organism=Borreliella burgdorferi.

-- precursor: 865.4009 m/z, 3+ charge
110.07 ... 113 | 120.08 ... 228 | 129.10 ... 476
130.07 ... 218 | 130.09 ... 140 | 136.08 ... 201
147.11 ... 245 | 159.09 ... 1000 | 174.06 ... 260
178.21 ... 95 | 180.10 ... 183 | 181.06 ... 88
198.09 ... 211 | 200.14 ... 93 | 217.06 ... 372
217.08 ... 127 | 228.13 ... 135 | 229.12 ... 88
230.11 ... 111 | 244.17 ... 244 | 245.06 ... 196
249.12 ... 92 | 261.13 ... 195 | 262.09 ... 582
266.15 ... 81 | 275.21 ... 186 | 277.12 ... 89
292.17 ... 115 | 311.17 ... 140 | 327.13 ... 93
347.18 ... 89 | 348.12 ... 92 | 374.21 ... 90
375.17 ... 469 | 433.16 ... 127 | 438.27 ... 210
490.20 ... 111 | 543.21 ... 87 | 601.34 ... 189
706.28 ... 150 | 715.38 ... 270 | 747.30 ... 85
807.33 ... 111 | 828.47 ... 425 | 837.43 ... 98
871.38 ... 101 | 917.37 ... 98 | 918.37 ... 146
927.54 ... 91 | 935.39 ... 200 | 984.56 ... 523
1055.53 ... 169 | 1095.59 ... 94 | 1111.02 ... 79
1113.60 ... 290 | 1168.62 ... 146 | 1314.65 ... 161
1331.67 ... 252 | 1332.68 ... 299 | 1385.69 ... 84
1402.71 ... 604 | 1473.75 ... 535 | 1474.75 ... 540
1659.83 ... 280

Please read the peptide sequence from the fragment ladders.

A neutral mass of 2593.181 Da follows from the precursor at m/z 865.4009 with charge 3+.

Beginning at water plus a proton (19.018), read the y ions from the C-terminus:
y1 147.11: +128.09 = K
y2 275.21: +128.10 = K
y3 438.27: +163.06 = Y
y4 601.34: +163.07 = Y
y5 715.38: +114.04 = N
y6 828.47: +113.09 = L/I
y7 927.54: +99.07 = V
y8 984.56: +57.02 = G
y9 1113.60: +129.04 = E
y? 1659.83: +546.23 = a stretch that the mass alone does not identify
From the last y ion to the intact peptide (MH+): 934.36 = a stretch that the mass alone does not identify

Here is the b series, read from the N-terminus and starting from a proton (1.007):
b2 262.09: +261.08 = a gap consistent with C(+57.02) + T, or M(+15.99) + N
b3 375.17: +113.08 = L/I
b4 490.20: +115.03 = D
b6 706.28: +216.08 = a gap consistent with D + T, or E + S
b7 807.33: +101.05 = T
b8 935.39: +128.06 = Q

Combined: [gap 261.08]LD[gap 216.08]TQ[gap 546.23]EGVLNYYKK. These steps give only the mass of each gap. Mass does not tell L from I, so L stands for either.

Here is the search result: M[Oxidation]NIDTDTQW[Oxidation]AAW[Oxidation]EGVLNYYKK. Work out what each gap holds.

M[Oxidation]N accounts for the 261.08 gap (calc. 261.078).
TD accounts for the 216.08 gap (calc. 216.075).
W[Oxidation]AAW[Oxidation] accounts for the 546.23 gap (calc. 546.223).
Its calculated mass is 2593.180 Da, and the precursor gives 2593.181.

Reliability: high, 99%
Ions assigned: 129.10 y1-18; 130.09 y1-17; 136.08 imm Y; 147.11 y1; 159.09 imm W; 198.09 b2-64; 200.14 internal NI-28; 217.08 internal DT; 228.13 internal NI; 229.12 internal ID; 230.11 internal TQ; 245.06 b2-17; 262.09 b2; 275.21 y2; 292.17 internal YK; 311.17 b3-64; 327.13 internal YY; 347.18 a3; 375.17 b3; 433.16 internal DTDT; 438.27 y3; 490.20 b4; 601.34 y4; 706.28 b6; 715.38 y5; 807.33 b7; 828.47 y6; 871.38 b8-64; 917.37 b8-18; 918.37 b8-17; 927.54 y7; 935.39 b8; 984.56 y8; 1095.59 y9-18; 1113.60 y9; 1659.83 y13